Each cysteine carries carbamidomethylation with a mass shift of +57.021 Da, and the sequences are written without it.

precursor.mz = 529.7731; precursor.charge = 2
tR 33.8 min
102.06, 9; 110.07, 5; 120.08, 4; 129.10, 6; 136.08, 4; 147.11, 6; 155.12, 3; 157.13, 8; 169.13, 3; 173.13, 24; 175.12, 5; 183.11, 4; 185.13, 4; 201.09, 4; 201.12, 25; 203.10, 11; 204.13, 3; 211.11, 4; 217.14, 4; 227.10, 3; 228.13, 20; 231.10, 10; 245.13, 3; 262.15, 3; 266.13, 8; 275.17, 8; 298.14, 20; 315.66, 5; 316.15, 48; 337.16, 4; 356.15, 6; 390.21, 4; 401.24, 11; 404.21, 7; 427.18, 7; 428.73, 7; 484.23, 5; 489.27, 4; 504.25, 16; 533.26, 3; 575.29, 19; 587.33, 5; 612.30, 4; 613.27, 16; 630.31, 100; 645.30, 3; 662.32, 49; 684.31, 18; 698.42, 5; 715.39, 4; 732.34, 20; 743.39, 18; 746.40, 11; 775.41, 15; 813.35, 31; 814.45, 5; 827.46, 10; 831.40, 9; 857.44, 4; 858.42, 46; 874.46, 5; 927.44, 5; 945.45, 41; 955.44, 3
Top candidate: LSDLPEEAGK [0.99]
Modified residues: none; Elemental formula: C45H75N11O18; Monoisotopic mass: 1057.5292 Da; Precursor error: +2.4 ppm; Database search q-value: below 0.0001; Protein's organism: Cricetulus griseus; Precursor neutral mass: 1057.532 Da
Identified fragments: imm E 102.06, y(1)-18 129.10, y(1) 147.11, a(2) 173.13, b(2)-18 183.11, int EA 201.09, b(2) 201.12, y(2) 204.13, int PE 227.10, y(3) 275.17, b(3)-18 298.14, y(6)^2+ 315.66, b(3) 316.15, int PEE 356.15, y(4) 404.21, int PEEA 427.18, y(5) 533.26, y(6)-18 612.30, y(6) 630.31, y(7) 743.39, y(8) 858.42, y(9)-18 927.44, y(9) 945.45
Another precursor seems to contribute: HQAFEAELSANQSR [z=3] - y(1) 175.12, y(2) 262.15, b(2) 266.13, b(3) 337.16, y(3) 390.21, b(4) 484.23, y(4) 504.25, y(5) 575.29, b(5) 613.27, y(6) 662.32, b(6) 684.31, y(7) 775.41, b(7) 813.35

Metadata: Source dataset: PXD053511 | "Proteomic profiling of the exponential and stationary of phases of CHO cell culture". The sample comes from Cricetulus griseus. Conditions of this sample: strain: CHO-K1GS (non-antibody producing); material: cell pellet; medium: CD FortiCHO with 4 mM L-glutamine; treatment: cycloheximide before harvest; dose: 100 µg/ml for 5 min; time: 96 h (exponential phase). Digested with trypsin. Spectra were recorded on Orbitrap Eclipse using HCD fragmentation.